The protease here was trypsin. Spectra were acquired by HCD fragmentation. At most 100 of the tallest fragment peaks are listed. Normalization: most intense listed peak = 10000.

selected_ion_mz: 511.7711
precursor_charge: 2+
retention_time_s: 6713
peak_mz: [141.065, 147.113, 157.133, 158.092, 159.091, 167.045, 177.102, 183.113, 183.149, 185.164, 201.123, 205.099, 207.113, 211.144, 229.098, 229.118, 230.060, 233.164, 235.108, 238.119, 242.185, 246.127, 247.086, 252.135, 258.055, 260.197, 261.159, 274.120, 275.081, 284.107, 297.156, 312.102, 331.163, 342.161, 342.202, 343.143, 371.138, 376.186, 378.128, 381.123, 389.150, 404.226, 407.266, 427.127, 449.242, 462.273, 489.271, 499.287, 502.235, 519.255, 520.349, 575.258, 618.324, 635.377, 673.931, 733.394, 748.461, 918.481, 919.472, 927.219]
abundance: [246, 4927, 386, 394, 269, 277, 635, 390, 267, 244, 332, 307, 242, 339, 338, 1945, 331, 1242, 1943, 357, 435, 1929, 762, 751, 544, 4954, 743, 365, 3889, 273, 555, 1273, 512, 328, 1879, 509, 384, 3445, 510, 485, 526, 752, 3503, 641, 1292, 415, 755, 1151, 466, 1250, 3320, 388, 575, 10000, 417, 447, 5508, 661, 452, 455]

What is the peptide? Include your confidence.
NC[+57.0215]IDLFLK
Confidence: very strong

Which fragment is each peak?
635.377 -> y5+, 748.461 -> y6+, 260.197 -> y2+, 147.113 -> y1+, 275.081 -> b2+, 407.266 -> y3+, 376.186 -> int(DLF), 520.349 -> y4+, 229.118 -> int(ID), 246.127 -> int(C[+57.0215]I-CO), 342.202 -> int(IDL), 233.164 -> int(LF-CO), 247.086 -> a2+, 489.271 -> int(IDLF), 261.159 -> int(LF), 258.055 -> b2-NH3+, 389.150 -> int(C[+57.0215]ID), 502.235 -> int(C[+57.0215]IDL), 242.185 -> y2-H2O+, 371.138 -> b3-NH3+, 274.120 -> int(C[+57.0215]I), 201.123 -> int(ID-CO)

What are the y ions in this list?
y1, y2, y3, y4, y5 and y6.

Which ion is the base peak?
m/z 635.377, ion y5+, the last 5 residues (DLFLK), charge 1+.